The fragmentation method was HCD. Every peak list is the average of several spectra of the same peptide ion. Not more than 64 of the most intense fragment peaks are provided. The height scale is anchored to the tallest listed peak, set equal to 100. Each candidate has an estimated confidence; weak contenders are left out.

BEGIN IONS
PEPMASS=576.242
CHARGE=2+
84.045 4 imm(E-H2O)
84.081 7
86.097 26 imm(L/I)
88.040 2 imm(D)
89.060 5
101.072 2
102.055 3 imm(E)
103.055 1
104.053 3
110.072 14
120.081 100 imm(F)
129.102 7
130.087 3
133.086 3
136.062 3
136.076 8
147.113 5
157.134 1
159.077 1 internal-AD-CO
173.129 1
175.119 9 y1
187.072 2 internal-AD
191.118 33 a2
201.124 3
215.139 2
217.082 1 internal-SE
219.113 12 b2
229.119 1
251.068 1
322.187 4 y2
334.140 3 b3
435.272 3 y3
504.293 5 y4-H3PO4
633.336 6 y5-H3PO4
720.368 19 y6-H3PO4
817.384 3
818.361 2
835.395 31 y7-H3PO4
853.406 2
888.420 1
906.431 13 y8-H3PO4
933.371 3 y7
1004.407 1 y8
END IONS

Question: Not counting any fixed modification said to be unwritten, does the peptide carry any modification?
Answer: The answer is yes: phosphorylation on S6.

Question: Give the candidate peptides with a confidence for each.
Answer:
1. FADSES[Phospho]LFR (confidence 95%)

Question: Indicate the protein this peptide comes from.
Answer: Formate-dependent phosphoribosylglycinamide formyltransferase (purT, P33221), residues 134 to 142.

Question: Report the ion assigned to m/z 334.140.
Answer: mz=334.140; ion=b3; description=the first 3 residues (FAD), charge 1+

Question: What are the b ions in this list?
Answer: b2 and b3.

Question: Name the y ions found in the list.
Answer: y1, y2, y3, y7 and y8.